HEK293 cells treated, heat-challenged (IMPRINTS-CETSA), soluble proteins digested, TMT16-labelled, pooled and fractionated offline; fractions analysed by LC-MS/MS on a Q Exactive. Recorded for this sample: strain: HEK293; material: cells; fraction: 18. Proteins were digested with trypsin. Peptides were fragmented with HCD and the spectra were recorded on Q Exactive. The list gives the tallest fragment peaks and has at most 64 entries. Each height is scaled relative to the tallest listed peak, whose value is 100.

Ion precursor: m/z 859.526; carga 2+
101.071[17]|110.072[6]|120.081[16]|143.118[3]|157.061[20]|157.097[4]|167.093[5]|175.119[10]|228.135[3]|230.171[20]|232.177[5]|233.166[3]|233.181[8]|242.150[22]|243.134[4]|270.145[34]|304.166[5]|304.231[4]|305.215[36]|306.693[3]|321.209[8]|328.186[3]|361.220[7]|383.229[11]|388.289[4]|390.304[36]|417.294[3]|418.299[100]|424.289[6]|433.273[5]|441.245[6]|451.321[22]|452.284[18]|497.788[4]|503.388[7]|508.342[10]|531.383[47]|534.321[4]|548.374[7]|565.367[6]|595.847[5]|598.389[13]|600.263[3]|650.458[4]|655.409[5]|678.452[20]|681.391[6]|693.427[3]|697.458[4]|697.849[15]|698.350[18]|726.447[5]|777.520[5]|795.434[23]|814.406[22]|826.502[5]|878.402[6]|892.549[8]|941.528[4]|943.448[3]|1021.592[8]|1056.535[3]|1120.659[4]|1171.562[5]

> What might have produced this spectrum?
[TMTpro]-IIFVDEVFK[TMTpro]
Certainty: high, 99%
Other candidates: none in contention

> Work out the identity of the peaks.
immonium F at 120.081, tag ion at 305.215, a1 at 390.304, b1 at 418.299, y1 at 451.321, a2 at 503.388, b2 at 531.383, y2 at 598.389, a3 at 650.458, b3 at 678.452, y3 at 697.458, b4 at 777.520, y4 at 826.502, b5 at 892.549, y5 at 941.528, b6 at 1021.592, b7 at 1120.659